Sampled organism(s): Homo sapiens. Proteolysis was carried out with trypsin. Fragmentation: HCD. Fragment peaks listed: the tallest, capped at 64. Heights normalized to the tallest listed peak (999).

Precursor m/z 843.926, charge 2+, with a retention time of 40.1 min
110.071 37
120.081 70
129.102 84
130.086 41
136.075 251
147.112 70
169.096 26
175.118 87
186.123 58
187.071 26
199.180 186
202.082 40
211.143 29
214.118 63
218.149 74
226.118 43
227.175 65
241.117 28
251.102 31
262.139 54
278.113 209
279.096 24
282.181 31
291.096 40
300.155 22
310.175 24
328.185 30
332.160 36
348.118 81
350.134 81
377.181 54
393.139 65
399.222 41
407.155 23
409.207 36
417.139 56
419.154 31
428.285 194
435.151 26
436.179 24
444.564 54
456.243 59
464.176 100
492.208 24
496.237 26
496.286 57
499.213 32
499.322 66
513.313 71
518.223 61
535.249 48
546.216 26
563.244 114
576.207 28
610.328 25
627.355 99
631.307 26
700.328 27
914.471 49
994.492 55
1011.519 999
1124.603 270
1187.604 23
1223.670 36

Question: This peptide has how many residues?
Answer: It contains 15 residues.

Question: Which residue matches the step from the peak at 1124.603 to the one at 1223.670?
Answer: They sit 99.067 apart, and that matches valine (V) (residue mass 99.068).

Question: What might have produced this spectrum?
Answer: ADYNVLPASENPQLR
Confidence: almost certain, 99%
Other possibilities: none

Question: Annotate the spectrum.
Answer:
* 175.118 = y1
* 513.313 = y4
* 627.355 = y5
* 914.471 = y8
* 1011.519 = y9
* 1124.603 = y10
* 1223.670 = y11
* 187.071 = b2
* 350.134 = b3
* 464.176 = b4
* 563.244 = b5
* 496.286 = y4-NH3
* 610.328 = y5-NH3
* 994.492 = y9-NH3
* 546.216 = b5-NH3
* 436.179 = a4
* 535.249 = a5
* 169.096 = int(PA)
* 186.123 = int(NV-CO)
* 211.143 = int(LP)
* 214.118 = int(NV)
* 226.118 = int(PQ)
* 251.102 = int(DY-CO)
* 278.113 = int(YN)
* 279.096 = int(DY)
* 282.181 = int(LPA)
* 377.181 = int(YNV)
* 393.139 = int(DYN)
* 492.208 = int(DYNV)
* 499.213 = int(PASEN)
* 136.075 = Imm-Y